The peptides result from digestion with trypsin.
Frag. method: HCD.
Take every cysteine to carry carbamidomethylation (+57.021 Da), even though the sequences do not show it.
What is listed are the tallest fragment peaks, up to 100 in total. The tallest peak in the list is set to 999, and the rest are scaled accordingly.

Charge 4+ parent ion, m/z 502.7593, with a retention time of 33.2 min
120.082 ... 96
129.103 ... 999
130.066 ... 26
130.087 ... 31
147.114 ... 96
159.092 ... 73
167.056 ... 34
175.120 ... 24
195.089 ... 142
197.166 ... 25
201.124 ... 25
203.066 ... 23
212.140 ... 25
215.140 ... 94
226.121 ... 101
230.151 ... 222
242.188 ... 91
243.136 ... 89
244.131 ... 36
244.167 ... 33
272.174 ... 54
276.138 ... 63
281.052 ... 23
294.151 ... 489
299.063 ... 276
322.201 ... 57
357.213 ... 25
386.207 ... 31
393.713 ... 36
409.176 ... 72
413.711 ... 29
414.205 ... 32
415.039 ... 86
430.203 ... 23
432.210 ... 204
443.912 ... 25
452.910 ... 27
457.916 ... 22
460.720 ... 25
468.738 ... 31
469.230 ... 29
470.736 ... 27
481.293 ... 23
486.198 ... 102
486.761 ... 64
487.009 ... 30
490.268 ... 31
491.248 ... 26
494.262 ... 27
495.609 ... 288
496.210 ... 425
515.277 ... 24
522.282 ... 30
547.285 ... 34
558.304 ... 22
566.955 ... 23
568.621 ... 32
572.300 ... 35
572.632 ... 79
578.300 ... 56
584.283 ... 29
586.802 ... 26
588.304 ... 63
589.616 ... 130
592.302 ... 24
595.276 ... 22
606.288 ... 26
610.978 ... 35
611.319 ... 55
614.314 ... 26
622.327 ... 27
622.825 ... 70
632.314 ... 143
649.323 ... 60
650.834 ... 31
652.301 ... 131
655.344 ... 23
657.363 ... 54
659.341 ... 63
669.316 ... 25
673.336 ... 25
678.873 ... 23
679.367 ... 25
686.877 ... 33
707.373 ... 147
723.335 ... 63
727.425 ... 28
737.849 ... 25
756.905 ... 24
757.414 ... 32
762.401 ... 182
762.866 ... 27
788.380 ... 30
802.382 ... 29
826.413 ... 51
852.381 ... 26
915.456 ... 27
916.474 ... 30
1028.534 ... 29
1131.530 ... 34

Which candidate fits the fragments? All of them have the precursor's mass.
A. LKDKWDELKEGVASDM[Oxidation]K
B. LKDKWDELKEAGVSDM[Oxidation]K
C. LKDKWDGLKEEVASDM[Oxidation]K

B, peptide LKDKWDELKEAGVSDM[Oxidation]K. Series b and y, matched ions: 18 for A, 23 for B and 13 for C.

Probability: 0.99
Annotated peaks: 129.10 y1-H2O; 130.09 y1-NH3; 147.11 y1; 159.09 Imm-W; 226.12 internal GVS-H2O; 230.15 y2-CH4SO; 242.19 b2; 244.13 internal GVS; 276.14 y2-H2O; 294.15 y2; 357.21 b3; 386.21 internal KEAG; 393.71 b6++; 409.18 y3; 432.21 y4-CH4SO; 452.91 b11+++; 486.76 p-CH4SO++++; 487.01 p-CH4SO++++ M+1; 496.21 y4; 547.29 y10++; 558.30 internal KDKW; 572.30 b15+++; 588.30 y6-CH4SO; 589.62 y15+++; 595.28 y5; 632.31 y16+++; 652.30 y6; 659.34 y7-CH4SO; 669.32 y12++; 678.87 b11++; 707.37 b12++; 723.34 y7; 756.91 b13++; 788.38 y8-CH4SO; 826.41 y14++; 852.38 y8; 915.46 b7; 916.47 y9-CH4SO; 1028.53 b8